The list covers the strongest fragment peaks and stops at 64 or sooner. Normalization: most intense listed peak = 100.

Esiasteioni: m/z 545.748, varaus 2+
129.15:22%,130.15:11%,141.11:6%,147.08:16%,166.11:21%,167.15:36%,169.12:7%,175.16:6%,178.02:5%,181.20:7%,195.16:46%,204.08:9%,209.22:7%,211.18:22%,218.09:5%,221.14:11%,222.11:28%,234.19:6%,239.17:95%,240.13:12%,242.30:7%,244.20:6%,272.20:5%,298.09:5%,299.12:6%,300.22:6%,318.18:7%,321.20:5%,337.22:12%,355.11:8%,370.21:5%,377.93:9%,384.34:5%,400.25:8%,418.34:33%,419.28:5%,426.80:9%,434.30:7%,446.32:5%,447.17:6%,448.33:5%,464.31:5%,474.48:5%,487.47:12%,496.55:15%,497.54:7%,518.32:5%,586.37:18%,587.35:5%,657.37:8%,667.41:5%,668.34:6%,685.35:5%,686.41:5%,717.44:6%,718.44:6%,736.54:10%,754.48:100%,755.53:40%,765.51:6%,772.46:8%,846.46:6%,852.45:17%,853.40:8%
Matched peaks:
mz,ion
147.08,y1 +K
234.19,y2 +S
321.20,y3 +S
418.34,y4 +P
852.45,y8
426.80,y8 2+
239.17,b2 +TH
129.15,y1-H2O
400.25,y4-H2O
487.47,y5-H3PO4
586.37,y6-H3PO4
667.41,y6-NH3
657.37,y7-H3PO4
754.48,y8-H3PO4
221.14,b2-H2O
318.18,b3-H2O
846.46,b9-H3PO4
211.18,a2
419.28,y4 M+1
587.35,y6-H3PO4 M+1
853.40,y8 M+1
Leading candidate: THPAVS[Phospho]PSSK 0.99
Mods: phosphorylation on S6
Molecular formula: C43H72N13O18P
Monoisotopic mass: 1089.4856 Da
Bond coverage: 5 of 9
Source protein: Ankyrin-2 (Ank2, Q8C8R3)
Organism: Mus musculus
Order not shown by the fragments: T1-H2, P3-S6

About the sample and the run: Taxon: Mus musculus. For these measurements the instrument was Orbitrap Fusion Lumos. Low-resolution MS/MS; allow 0.5 m/z on fragment masses.